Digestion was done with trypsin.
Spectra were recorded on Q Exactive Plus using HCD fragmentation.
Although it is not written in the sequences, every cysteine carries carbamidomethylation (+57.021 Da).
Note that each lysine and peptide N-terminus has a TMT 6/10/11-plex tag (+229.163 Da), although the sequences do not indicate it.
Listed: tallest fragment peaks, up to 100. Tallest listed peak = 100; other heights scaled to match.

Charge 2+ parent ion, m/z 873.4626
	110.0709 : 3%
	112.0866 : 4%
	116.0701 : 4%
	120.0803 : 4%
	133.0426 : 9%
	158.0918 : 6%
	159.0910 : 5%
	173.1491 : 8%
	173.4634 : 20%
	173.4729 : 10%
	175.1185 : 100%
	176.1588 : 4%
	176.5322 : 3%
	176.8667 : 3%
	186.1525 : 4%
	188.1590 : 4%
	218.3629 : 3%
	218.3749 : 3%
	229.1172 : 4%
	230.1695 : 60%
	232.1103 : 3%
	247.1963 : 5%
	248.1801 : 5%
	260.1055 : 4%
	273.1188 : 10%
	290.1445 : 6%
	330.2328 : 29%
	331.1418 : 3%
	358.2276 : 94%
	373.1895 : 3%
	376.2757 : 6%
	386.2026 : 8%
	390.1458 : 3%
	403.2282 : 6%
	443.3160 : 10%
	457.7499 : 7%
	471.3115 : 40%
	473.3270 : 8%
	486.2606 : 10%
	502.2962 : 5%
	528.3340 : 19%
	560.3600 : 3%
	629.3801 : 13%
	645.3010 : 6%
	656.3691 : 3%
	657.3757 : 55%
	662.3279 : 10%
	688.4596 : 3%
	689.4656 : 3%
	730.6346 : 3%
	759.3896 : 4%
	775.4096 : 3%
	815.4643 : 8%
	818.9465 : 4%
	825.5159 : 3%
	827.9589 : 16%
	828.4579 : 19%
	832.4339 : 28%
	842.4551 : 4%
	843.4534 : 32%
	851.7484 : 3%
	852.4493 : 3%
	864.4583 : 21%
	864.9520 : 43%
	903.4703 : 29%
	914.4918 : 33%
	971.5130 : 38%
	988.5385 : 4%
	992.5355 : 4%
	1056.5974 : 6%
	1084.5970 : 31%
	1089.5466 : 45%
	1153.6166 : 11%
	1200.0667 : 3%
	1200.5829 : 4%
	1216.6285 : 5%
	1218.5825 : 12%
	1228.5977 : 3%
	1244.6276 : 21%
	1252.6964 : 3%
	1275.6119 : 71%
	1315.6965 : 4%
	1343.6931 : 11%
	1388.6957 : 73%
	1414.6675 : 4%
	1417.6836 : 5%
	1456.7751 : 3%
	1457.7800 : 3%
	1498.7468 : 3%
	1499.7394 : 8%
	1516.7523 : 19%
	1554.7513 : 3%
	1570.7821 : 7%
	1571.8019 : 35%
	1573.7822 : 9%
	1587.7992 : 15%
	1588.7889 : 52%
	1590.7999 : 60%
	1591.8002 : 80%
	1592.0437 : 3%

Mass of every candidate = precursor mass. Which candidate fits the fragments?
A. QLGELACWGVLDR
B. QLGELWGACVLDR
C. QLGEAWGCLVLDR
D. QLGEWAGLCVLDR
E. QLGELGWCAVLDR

Option D.

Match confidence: 0.99
Assigned peaks: 175.1185 is y1 | 290.1445 is y2 | 403.2282 is y3 | 502.2962 is y4 | 662.3279 is y5 | 775.4096 is y6 | 832.4339 is y7 | 903.4703 is y8 | 1089.5466 is y9 | 1218.5825 is y10 | 1275.6119 is y11 | 1388.6957 is y12 | 358.2276 is b1 | 471.3115 is b2 | 528.3340 is b3 | 657.3757 is b4 | 843.4534 is b5 | 914.4918 is b6 | 971.5130 is b7 | 1084.5970 is b8 | 1244.6276 is b9 | 1343.6931 is b10 | 1456.7751 is b11 | 1571.8019 is b12 | 158.0918 is y1-NH3 | 273.1188 is y2-NH3 | 386.2026 is y3-NH3 | 645.3010 is y5-NH3 | 1200.5829 is y10-H2O | 330.2328 is a1 | 443.3160 is a2 | 629.3801 is a4 | 815.4643 is a5 | 1056.5974 is a8 | 1216.6285 is a9 | 1315.6965 is a10 | 864.4583 is p-H2O²⁺ | 864.9520 is p-NH3²⁺ | 229.1172 is int LD | 232.1103 is int CV-CO | 260.1055 is int CV | 331.1418 is int GLC | 373.1895 is int LCV | 112.0866 is imm R-NH3 | 133.0426 is imm C(cam) | 159.0910 is imm W | 230.1695 is tag ion | 1457.7800 is b11 M+1